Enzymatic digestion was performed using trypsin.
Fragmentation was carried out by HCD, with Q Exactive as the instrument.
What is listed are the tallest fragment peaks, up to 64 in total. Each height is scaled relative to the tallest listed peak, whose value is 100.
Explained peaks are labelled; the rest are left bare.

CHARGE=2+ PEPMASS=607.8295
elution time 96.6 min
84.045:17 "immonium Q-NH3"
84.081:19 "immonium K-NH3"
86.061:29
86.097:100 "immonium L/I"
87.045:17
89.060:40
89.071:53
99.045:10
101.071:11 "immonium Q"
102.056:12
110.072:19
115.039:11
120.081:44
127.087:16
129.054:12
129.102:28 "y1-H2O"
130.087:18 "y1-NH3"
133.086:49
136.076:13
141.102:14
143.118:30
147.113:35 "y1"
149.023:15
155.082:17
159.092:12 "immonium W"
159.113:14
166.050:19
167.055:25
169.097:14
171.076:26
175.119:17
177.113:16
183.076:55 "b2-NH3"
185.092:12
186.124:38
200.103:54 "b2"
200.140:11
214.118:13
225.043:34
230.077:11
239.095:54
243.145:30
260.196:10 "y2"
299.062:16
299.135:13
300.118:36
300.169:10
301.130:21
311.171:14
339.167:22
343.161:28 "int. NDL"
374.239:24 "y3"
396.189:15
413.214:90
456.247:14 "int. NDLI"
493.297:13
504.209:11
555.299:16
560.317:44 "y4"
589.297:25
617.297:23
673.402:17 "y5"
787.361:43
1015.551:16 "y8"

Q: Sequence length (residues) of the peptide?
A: Residues: 10.

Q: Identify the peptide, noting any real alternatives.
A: AQNDLIWNIK (prob. 0.99)

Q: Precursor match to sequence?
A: The theoretical m/z is 607.8300, which gives an error of -0.9 ppm.

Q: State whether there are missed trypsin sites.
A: Zero missed sites.

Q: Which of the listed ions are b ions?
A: b2.

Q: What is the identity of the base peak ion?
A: The peak at m/z 86.097 is assigned to immonium L/I, which represents the immonium ion of leucine or isoleucine.